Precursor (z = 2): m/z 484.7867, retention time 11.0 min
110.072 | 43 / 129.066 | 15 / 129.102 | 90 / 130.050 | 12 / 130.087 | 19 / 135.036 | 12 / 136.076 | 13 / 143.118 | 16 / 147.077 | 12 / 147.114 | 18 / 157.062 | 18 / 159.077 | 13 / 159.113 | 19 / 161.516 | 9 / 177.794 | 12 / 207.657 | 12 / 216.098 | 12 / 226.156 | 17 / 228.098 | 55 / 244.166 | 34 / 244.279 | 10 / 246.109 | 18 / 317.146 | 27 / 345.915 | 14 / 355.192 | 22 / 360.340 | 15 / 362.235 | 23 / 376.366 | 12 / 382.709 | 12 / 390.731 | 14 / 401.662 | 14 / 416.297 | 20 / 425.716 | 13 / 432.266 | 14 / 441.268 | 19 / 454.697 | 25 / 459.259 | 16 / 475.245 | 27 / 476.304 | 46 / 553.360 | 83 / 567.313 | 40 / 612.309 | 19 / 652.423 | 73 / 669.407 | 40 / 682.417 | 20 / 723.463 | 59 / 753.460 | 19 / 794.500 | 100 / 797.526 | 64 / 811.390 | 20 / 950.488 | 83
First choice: SSAAVHRLK
Probability correct: 99%
Alternatives: nothing close
Mods: none; Monoisotopic mass: 967.5563 Da; Error: +2.6 ppm; Share of listed intensity explained: 51%; Bonds covered: 8 of 8; Source protein: Chromobox protein homolog 6 (CBX6, O95503); Protein positions: 112-120; Taxon: Homo sapiens; Neutral mass: 967.559 Da; Order not fixed by the main ion series: none
Fragment ions: 794.500: y7, 129.102: y1-H2O, 553.360: y4, 652.423: y5, 723.463: y6, 228.098: b3-H2O, 110.072: immonium H, 317.146: b4, 362.235: y6++, 355.192: b7++, 416.297: y3, 130.087: y1-NH3, 441.268: y8++, 246.109: b3, 147.114: y1, 157.062: b2-H2O, 432.266: y8-H2O++, 159.077: internal-SA, 147.077: a2

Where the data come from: Sample organism: Homo sapiens. Frozen tumour tissue was homogenised and lysed in CHAPS. MHC I complexes were immunoprecipitated with W6/32, eluted with acid and peptides desalted on C18 stage tips. Runs used a nanoLC Aurora 25 cm C18 column with a 106 min gradient on an Orbitrap Ascend in DDA mode. Conditions of this sample: material: primary tumor tissue (colon); clinical group: colorectal adenocarcinoma; extract: HLA class I peptides (W6/32 immunoprecipitation). No protease was added before measurement. Recorded on Orbitrap Ascend.